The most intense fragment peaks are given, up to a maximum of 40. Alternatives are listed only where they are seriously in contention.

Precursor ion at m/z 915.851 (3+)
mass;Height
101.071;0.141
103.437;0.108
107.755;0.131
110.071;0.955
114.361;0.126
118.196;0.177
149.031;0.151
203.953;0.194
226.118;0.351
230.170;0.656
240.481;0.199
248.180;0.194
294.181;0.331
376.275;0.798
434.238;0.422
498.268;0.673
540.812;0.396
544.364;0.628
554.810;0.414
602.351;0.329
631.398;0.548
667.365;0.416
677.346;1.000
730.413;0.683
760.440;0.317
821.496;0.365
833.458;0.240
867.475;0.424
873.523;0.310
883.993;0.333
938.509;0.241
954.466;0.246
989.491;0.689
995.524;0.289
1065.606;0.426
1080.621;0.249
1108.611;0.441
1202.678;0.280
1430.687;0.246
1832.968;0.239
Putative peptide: [TMT6plex]-C[Carbamidomethyl]LVQHAGLPQPLTVELESPAK[TMT6plex]
Posterior probability: 0.99
Alternatives: -
Mods: a TMT 6/10/11-plex tag on the N-terminus, carbamidomethylation on C1 and a TMT 6/10/11-plex tag on K21 | Backbone bonds with an ion: 13 of 20 | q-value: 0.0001 | Measured neutral mass: 2744.531 Da
Fragment ions: y1 = 376.275 | y3 = 544.364 | y4 = 631.398 | y5 = 760.440 | y6 = 873.523 | y9 = 1202.678 | b3 = 602.351 | b4 = 730.413 | b5 = 867.475 | b5^2 = 434.238 | b6 = 938.509 | b7 = 995.524 | b7^2 = 498.268 | b8 = 1108.611 | b8^2 = 554.810 | b10^2 = 667.365 | a8 = 1080.621 | PQ internal = 226.118 | immonium Q = 101.071 | immonium H = 110.071 | tag ion = 230.170

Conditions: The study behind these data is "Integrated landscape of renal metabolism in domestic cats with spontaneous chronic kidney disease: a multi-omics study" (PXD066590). The sample comes from Felis catus. Sample conditions: material: kidney medulla. Proteins were digested with trypsin. The measurements were made on Orbitrap Fusion Lumos.